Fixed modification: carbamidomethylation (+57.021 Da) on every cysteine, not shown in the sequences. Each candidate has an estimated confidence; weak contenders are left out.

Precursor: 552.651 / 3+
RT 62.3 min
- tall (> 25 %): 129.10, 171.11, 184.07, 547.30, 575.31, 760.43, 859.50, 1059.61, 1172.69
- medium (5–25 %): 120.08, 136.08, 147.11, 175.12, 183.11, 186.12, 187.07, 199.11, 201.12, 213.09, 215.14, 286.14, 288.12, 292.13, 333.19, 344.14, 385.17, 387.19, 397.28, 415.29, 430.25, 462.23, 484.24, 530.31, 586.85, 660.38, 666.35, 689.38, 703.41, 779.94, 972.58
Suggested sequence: PTGEVLSLVGKLEGTR
Conf.: confident
Modifications: none
Calculated mass: 1654.9254 Da
Intensity explained: 66%
Bond coverage: 13 of 15
Source protein: U5 small nuclear ribonucleoprotein 200 kDa helicase (SNRNP200, O75643)
Residues: 36-51
Taxon: Homo sapiens
Measured neutral mass: 1654.931 Da
Order taken from the database: G3-E4, G14-T15
Fragment assignments:
m/z 171.11: a2
m/z 175.12: y1
m/z 183.11: int. LS-H2O
m/z 186.12: int. GK
m/z 187.07: int. GE
m/z 199.11: b2
m/z 201.12: int. LS
m/z 286.14: int. GEV
m/z 288.12: int. TGE
m/z 333.19: y3
m/z 385.17: b4
m/z 387.19: int. TGEV
m/z 430.25: y8²⁺
m/z 462.23: y4
m/z 484.24: b5
m/z 530.31: y10²⁺
m/z 575.31: y5
m/z 586.85: y11²⁺
m/z 666.35: b7-H2O
m/z 703.41: y6
m/z 760.43: y7
m/z 779.94: y15²⁺
m/z 859.50: y8
m/z 972.58: y9
m/z 1059.61: y10
m/z 1172.69: y11

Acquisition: Source organism: Homo sapiens. Experimental condition: clinical group: histologically normal; time: fetal; material: testis; extract: basic reversed-phase peptide fractionation; method: basic reversed-phase fractionation, LTQ Orbitrap Elite; fraction: 09. The spectra were recorded with HCD fragmentation.